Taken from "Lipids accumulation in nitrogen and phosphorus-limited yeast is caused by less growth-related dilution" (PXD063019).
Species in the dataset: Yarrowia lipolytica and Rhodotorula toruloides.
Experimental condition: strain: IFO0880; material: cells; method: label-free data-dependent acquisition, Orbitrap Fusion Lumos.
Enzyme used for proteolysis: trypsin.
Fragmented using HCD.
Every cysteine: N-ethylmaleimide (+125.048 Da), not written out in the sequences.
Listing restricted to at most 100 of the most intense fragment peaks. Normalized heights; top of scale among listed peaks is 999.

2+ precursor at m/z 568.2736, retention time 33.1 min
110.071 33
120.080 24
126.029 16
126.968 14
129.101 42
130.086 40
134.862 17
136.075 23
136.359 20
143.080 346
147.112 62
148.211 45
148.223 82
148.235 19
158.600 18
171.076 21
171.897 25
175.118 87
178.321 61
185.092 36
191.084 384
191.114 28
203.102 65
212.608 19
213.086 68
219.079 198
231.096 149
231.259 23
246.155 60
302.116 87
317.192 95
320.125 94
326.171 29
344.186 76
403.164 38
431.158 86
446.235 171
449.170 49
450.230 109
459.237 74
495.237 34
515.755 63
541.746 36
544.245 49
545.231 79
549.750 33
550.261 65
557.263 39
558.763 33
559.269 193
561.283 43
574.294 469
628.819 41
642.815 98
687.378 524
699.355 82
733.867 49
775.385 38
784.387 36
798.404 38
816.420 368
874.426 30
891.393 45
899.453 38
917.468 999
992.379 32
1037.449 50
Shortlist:
#1 SMTELQEAAR | firm, 99%
Mods: none
Calculated monoisotopic mass: 1134.5339 Da
Precursor error: -1.1 ppm
Bonds covered: 8 of 9
Specificity: one end was not made by the enzyme
Stretches of unproven order: S1-M2
Fragment matches:
y1: 175.118
y2: 246.155
y3: 317.192
y4: 446.235
y5: 574.294
y6: 687.378
y7: 816.420
y8: 917.468
y8 2+: 459.237
b2: 219.079
b3: 320.125
b4: 449.170
y5-NH3: 557.263
y7-H2O: 798.404
y8-H2O: 899.453
y8-H2O 2+: 450.230
y9-H2O 2+: 515.755
b3-H2O: 302.116
b4-H2O: 431.158
b5-H2O: 544.245
a2: 191.084
precursor-H2O 2+: 559.269
internal AA: 143.080
internal TE-CO: 203.102
internal TE-H2O: 213.086
internal TE: 231.096